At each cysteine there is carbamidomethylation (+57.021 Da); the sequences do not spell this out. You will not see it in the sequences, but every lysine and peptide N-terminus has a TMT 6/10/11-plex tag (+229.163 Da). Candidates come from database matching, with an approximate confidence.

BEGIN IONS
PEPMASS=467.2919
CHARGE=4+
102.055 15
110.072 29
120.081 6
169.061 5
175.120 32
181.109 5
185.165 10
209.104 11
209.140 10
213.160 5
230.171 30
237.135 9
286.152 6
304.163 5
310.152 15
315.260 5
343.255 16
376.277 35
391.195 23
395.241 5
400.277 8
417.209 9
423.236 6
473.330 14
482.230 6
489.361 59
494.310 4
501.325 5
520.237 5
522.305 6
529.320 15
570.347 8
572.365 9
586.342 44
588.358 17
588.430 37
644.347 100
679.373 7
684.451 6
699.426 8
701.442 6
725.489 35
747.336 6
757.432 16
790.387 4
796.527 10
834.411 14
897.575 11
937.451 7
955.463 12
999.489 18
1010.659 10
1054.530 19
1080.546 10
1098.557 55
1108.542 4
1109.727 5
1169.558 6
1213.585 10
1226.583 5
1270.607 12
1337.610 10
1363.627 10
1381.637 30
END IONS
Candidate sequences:
1) LGEDIVITAHVLK (confidence 0.99)
Mods: only the fixed ones
Calculated monoisotopic mass: 1865.1392 Da
Error: -0.4 ppm
Intensity explained: 53%
Bonds covered: 12 of 12
Source protein: Acyl-coenzyme A thioesterase 13 (ACOT13, Q9NPJ3)
Position in protein: 96-108
Protein's organism: Homo sapiens
Order not shown by the fragments: none
Labelled peaks:
- 644.347: b4
- 489.361: y2
- 588.430: y3
- 725.489: y4
- 376.277: y1
- 230.171: intact tag
- 110.072: immonium H
- 343.255: b1
- 757.432: b5
- 102.055: immonium E
- 529.320: b3
- 310.152: internal-TAH
- 897.575: y6
- 209.104: internal-AH
- 209.140: internal-HV-CO
- 1010.659: y7
- 185.165: internal-IV-CO
- 796.527: y5
- 237.135: internal-HV
- 400.277: b2
- 423.236: internal-ITAH
- 213.160: internal-IV
- 501.325: a3
- 315.260: a1
- 181.109: internal-AH-CO
- 1109.727: y8

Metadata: The origin of the sample is Homo sapiens. Sample conditions: strain: iPSC line with NKX2-1 GFP and SFTPC tdTomato reporters; material: iPSC-derived alveolar epithelial type 2 cells; genotype: doxycycline-inducible KRAS G12D in AAVS1; extract: whole proteome; tmt mix: doxycycline vs vehicle. enzyme=trypsin. Acquisition was done on Q Exactive HF-X. Processing: isotope clusters collapsed and converted to charge 1; other peaks left as measured.